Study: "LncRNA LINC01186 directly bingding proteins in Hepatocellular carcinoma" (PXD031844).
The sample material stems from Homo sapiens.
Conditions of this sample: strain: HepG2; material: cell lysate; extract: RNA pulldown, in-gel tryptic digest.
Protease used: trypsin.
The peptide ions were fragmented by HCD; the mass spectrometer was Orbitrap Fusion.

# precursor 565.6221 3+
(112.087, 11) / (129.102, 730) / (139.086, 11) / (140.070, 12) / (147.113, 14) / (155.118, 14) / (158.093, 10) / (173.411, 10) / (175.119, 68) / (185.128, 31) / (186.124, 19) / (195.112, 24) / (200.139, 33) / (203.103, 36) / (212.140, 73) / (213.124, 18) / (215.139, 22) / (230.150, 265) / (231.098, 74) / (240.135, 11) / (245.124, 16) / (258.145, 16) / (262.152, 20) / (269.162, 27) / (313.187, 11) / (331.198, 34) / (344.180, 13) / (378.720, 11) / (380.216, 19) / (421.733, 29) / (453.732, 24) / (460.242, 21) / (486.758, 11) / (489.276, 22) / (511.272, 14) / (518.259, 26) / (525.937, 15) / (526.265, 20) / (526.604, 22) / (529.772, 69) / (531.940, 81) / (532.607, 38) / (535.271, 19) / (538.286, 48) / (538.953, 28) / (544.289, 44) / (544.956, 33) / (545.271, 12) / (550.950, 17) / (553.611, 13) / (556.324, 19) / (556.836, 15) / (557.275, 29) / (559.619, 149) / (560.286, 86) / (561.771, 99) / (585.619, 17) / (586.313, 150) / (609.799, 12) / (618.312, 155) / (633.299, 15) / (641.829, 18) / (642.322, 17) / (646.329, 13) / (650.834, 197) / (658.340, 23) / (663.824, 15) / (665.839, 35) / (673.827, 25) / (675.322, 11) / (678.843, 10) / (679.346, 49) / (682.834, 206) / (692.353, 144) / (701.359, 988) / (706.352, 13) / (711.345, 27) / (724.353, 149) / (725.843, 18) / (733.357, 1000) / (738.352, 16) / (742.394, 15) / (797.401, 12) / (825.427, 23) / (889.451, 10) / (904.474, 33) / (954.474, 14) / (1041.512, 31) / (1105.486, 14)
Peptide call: TKTEISEM[+15.9949]NRNISR
Match confidence: near certain, 99%
Mods: oxidation on M8 | Elemental formula: C67H119N23O26S | Error: +1.6 ppm | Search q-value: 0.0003 | Taxon: Homo sapiens | Order taken from the database: N9-R10, N11-I12
Ions assigned: {"175.119": "y1", "262.152": "y2", "489.276": "y4", "380.216": "y6²⁺", "453.732": "y7²⁺", "518.259": "y8²⁺", "561.771": "y9²⁺", "618.312": "y10²⁺", "682.834": "y11²⁺", "733.357": "y12²⁺", "797.401": "y13²⁺", "531.940": "y13³⁺", "230.150": "b2", "331.198": "b3", "460.242": "b4", "158.093": "y1-NH3", "245.124": "y2-NH3", "742.394": "y6-NH3", "421.733": "y7-CH4SO²⁺", "529.772": "y9-CH4SO²⁺", "586.313": "y10-CH4SO²⁺", "609.799": "y10-NH3²⁺", "650.834": "y11-CH4SO²⁺", "673.827": "y11-H2O²⁺", "701.359": "y12-CH4SO²⁺", "724.353": "y12-H2O²⁺", "212.140": "b2-H2O", "213.124": "b2-NH3", "313.187": "b3-H2O", "544.289": "p-CH4SO³⁺", "559.619": "p-H2O³⁺", "203.103": "internal TE-CO", "231.098": "internal TE", "344.180": "internal TEI", "112.087": "immonium R-NH3"}